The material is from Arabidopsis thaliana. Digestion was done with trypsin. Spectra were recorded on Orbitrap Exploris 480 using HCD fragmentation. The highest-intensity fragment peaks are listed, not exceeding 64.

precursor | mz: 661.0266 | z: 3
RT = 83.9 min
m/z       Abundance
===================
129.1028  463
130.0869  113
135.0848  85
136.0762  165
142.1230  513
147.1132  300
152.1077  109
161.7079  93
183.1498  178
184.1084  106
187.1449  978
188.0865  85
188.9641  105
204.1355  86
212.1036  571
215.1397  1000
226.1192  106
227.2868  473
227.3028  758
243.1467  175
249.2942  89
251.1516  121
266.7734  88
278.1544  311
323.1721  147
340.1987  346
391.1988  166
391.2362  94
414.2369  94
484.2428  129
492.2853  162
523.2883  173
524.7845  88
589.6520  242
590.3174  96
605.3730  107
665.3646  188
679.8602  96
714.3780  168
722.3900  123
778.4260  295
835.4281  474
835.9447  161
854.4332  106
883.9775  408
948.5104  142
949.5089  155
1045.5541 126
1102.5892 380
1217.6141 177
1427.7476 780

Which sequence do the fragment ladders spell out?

Precursor record: m/z 661.0266 | charge 3+ | neutral mass 1980.058 Da.

Reading from the C-terminal end, the y series starts at water plus a proton (19.018):
y1 147.1132: +128.0954 = K
y2 278.1544: +131.0412 = M
y3 391.2362: +113.0818 = L/I
y4 492.2853: +101.0491 = T
y5 605.3730: +113.0877 = L/I
y7 835.4281: +230.0551 = maybe D + D
y8 948.5104: +113.0823 = L/I
y9 1045.5541: +97.0437 = P
y10 1102.5892: +57.0351 = G
y11 1217.6141: +115.0249 = D
y13 1427.7476: +210.1335 = a mass that would fit L/I + P
Subtracting the last y ion from MH+: 553.32 = a stretch that the mass alone does not identify

That gives <gap 553.32><gap 210.1335>DGPL<gap 230.0551>LTLMK; these steps do not settle the rest. Read L as L or I.

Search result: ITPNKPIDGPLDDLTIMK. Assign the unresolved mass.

- ITPNK: calculated 553.322, observed 553.32
- PI: calculated 210.137, observed 210.1335
- DD: calculated 230.054, observed 230.0551
Total: 1980.060 Da calculated, 1980.058 Da from the precursor.

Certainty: high
Annotation: 129.1028 y1-H2O+ | 130.0869 y1-NH3+ | 147.1132 y1+ | 184.1084 internal-PN-CO | 187.1449 a2+ | 212.1036 internal-PN | 215.1397 b2+ | 243.1467 internal-NK | 278.1544 y2+ | 340.1987 internal-PNK | 391.2362 y3+ | 492.2853 y4+ | 523.2883 y9++ | 589.6520 y16+++ | 605.3730 y5+ | 665.3646 internal-PNKPID | 679.8602 b13-H2O++ | 714.3780 y13++ | 778.4260 y14++ | 835.4281 y7+ | 883.9775 y16++ | 948.5104 y8+ | 949.5089 y8+ isotope | 1045.5541 y9+ | 1102.5892 y10+ | 1217.6141 y11+ | 1427.7476 y13+